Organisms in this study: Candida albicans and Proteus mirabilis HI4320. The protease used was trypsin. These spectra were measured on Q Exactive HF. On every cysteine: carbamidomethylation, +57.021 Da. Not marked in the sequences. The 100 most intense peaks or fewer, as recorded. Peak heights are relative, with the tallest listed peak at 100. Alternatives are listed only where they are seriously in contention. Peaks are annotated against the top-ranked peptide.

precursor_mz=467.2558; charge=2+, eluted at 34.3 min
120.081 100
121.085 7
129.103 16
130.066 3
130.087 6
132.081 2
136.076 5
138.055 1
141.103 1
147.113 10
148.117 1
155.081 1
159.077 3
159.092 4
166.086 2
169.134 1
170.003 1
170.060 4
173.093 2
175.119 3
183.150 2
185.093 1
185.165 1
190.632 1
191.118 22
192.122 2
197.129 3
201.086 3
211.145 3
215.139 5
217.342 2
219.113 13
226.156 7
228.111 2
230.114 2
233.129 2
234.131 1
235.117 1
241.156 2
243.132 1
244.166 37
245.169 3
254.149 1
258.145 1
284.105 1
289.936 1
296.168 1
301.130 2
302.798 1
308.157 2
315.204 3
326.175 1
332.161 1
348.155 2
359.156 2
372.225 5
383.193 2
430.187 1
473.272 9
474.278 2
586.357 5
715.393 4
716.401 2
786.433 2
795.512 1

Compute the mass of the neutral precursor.
932.497 Da, found by subtracting 1.00728 from the m/z and multiplying the difference by 2.

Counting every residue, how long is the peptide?
It contains 9 residues.

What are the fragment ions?
m/z 147.113: y1
m/z 244.166: y2
m/z 315.204: y3
m/z 372.225: y4
m/z 473.272: y5
m/z 586.357: y6
m/z 715.393: y7
m/z 786.433: y8
m/z 219.113: b2
m/z 348.155: b3
m/z 129.103: y1-18
m/z 130.087: y1-17
m/z 226.156: y2-18
m/z 191.118: a2
m/z 159.077: internal-TG
m/z 173.093: internal-AE-28
m/z 197.129: internal-IT-18
m/z 201.086: internal-AE
m/z 215.139: internal-IT
m/z 230.114: internal-TGA
m/z 243.132: internal-EI
m/z 120.081: Imm-F
m/z 121.085: Imm-F isotope
m/z 148.117: y1 isotope
m/z 192.122: a2 isotope
m/z 245.169: y2 isotope
m/z 474.278: y5 isotope
m/z 716.401: y7 isotope

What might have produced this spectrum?
FAEITGAPK
Match confidence: 99%
Competing matches: none

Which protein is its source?
Diacetyl reductase [(S)-acetoin forming] (budC, B4F1A2, Proteus mirabilis), residues 200 to 208.

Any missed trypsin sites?
The peptide contains none.